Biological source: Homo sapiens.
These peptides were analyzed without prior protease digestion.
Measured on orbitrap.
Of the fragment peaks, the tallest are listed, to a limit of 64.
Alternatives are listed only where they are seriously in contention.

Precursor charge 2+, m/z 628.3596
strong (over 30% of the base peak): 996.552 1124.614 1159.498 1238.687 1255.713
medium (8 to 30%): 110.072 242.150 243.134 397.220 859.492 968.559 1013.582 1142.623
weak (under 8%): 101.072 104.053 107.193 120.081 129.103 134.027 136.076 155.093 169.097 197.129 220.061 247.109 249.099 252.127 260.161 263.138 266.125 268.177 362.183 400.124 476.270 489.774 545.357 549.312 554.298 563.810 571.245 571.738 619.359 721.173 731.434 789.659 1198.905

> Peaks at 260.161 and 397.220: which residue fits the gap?
Subtraction gives 137.059, which matches the residue mass of histidine (H) (137.059).

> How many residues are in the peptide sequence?
It contains 9 residues.

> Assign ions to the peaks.
260.161 -> y2 +QL, 397.220 -> y3 +H, 263.138 -> y4(2+) +Q, 545.357 -> b4, 731.434 -> b5 +W, 859.492 -> b6 +Q, 996.552 -> b7 +H, 1124.614 -> b8 +Q, 242.150 -> y2-18, 243.134 -> y2-17, 268.177 -> b2-17, 489.774 -> b7-18(2+), 554.298 -> b8-17(2+), 968.559 -> a7, 619.359 -> precursor-18(2+), 1255.713 -> precursor, 101.072 -> Imm-Q, 110.072 -> Imm-H, 120.081 -> Imm-F

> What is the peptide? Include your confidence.
KRFLWQHQL, very strong

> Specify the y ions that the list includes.
y2, y3 and y4.

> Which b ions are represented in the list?
b4, b5, b6, b7 and b8.

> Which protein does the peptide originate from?
Integrator complex subunit 5 (INTS5, Q6P9B9), residues 494 to 502.